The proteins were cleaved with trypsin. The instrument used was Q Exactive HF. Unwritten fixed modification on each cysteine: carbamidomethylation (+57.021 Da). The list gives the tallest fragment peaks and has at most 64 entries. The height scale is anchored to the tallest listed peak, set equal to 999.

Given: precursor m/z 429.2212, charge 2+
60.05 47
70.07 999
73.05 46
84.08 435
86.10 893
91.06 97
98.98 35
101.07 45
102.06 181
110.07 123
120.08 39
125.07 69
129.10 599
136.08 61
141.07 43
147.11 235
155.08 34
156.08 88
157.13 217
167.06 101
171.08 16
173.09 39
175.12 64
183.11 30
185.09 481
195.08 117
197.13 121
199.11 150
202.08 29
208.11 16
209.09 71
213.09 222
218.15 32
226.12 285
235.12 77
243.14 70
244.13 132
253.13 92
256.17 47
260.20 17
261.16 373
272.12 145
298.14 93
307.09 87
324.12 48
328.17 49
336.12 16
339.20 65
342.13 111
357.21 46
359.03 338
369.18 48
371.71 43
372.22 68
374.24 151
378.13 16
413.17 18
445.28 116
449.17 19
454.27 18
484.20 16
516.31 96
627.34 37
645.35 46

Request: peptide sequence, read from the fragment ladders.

At charge 2+, a precursor m/z of 429.2212 gives a neutral mass of 856.428 Da.

y fragments, read from the C-terminus, starting with one water and one proton (19.018):
y1 147.11: +128.09 = K
y2 261.16: +114.05 = N
y3 374.24: +113.08 = L/I
y4 445.28: +71.04 = A
y5 516.31: +71.03 = A
y6 645.35: +129.04 = E
Subtract the last y ion from the whole peptide (MH+): 212.09 = a gap, perhaps D + P

b ions: N-terminus first, starting mass one proton (1.007):
b2 213.09: +212.08 = a gap, perhaps D + P
b3 342.13: +129.04 = E
b4 413.17: +71.04 = A
b5 484.20: +71.03 = A
Step from the final b ion to the whole peptide (MH+ - H2O): 355.22 = residues left unassigned

Combined: [212.08]EAALNK. These steps give only the mass of each gap. Any L could be I.

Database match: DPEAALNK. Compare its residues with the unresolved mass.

- DP: calculated 212.080, observed 212.08
Peptide mass: 856.429 Da (calculated).

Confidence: confident, 99%
Ion assignments: 70.07 imm. P | 84.08 imm. K-NH3 | 86.10 imm. L/I | 102.06 imm. E | 129.10 y1-H2O | 147.11 y1 | 185.09 a2 | 195.08 b2-H2O | 213.09 b2 | 243.14 y2-H2O | 244.13 y2-NH3 | 256.17 internal AAL | 261.16 y2 | 272.12 internal EAA | 298.14 internal PEA | 324.12 b3-H2O | 342.13 b3 | 357.21 y3-NH3 | 369.18 internal PEAA | 371.71 y7^2 | 374.24 y3 | 413.17 b4 | 445.28 y4 | 484.20 b5 | 516.31 y5 | 627.34 y6-H2O | 645.35 y6